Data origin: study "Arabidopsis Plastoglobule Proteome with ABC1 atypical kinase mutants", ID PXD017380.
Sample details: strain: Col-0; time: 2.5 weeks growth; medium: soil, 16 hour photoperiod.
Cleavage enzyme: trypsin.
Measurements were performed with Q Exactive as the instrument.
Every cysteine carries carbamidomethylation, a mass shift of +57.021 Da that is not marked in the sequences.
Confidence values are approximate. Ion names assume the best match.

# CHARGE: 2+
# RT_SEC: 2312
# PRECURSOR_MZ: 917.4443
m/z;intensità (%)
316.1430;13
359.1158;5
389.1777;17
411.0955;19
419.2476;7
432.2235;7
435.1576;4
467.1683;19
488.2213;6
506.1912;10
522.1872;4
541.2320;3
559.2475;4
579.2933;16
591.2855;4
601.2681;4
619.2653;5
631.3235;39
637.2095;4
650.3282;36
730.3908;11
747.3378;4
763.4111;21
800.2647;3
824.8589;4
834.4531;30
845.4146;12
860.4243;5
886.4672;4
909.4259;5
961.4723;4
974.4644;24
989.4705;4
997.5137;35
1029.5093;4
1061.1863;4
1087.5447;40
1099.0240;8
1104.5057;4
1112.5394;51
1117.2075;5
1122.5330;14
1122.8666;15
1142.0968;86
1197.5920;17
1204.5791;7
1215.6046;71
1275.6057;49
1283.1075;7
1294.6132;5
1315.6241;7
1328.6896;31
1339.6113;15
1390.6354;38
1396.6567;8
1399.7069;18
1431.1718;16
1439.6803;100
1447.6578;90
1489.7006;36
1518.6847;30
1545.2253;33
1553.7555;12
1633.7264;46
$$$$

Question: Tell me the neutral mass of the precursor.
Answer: It is 1832.874 Da, since (m/z − 1.00728) × 2 gives that value.

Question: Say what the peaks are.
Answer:
419.2476	y3 +FPR
631.3235	y5 +PD
730.3908	y6 +V
845.4146	y7 +D
974.4644	y8 +E
1087.5447	y9 +L
1215.6046	y10 +Q
1328.6896	y11 +L
1399.7069	y12 +A
435.1576	b4
506.1912	b5 +A
747.3378	b7 +LQ
860.4243	b8 +L
989.4705	b9 +E
1104.5057	b10 +D
1197.5920	y10-H2O
601.2681	b6-H2O
961.4723	a9

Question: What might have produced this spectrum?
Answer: SEAM(+15.99)ALQLEDVPDFPR (high, 99%)

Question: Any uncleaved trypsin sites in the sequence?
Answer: None.

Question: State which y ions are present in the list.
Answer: y3, y5, y6, y7, y8, y9, y10, y11 and y12.

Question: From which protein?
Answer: rRNA biogenesis protein RRP5 (RRP5, F4J8K6), residues 38 to 53; number of other genes with the same peptide: 5.